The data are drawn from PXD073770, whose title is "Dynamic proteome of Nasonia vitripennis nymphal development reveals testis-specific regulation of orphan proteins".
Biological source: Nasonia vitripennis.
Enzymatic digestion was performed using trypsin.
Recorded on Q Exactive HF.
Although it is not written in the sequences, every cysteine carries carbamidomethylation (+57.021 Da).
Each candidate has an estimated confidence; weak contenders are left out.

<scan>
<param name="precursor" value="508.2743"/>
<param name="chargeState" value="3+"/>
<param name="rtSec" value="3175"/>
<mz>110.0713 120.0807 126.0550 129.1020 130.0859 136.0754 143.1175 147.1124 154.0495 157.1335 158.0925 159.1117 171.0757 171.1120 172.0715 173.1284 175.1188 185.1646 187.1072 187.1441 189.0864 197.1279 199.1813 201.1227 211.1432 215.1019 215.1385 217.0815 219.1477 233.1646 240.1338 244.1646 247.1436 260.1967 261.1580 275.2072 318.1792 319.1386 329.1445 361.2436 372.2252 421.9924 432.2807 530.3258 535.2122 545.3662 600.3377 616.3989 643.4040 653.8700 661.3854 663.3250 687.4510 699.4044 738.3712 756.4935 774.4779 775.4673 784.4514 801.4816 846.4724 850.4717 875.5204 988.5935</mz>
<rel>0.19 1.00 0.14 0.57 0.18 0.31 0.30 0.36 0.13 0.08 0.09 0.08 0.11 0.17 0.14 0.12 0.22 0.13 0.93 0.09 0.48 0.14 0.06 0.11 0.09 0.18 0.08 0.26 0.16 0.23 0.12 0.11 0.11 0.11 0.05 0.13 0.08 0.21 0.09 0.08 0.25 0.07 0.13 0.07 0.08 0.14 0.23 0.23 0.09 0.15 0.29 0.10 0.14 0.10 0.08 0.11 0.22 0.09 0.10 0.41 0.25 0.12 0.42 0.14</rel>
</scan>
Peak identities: 147.1124 = y1, 275.2072 = y2, 661.3854 = y6, 774.4779 = y7, 875.5204 = y8, 988.5935 = y9, 653.8700 = y12++, 217.0815 = b2, 535.2122 = b5, 129.1020 = y1-H2O, 130.0859 = y1-NH3, 189.0864 = a2, 319.1386 = internal-GNF, 120.0807 = imm F
Peptide call: SEGNFLTLSEAVKK (0.99)
PTMs: none; Calculated monoisotopic mass: 1521.8039 Da; Bonds covered: 7 of 13; Observed mass: 1521.801 Da
Probably co-isolated: AVFVIDPQK (2+), giving 171.1120 = b2, 318.1792 = b3, 372.2252 = y3, 600.3377 = y5, 699.4044 = y6, 846.4724 = y7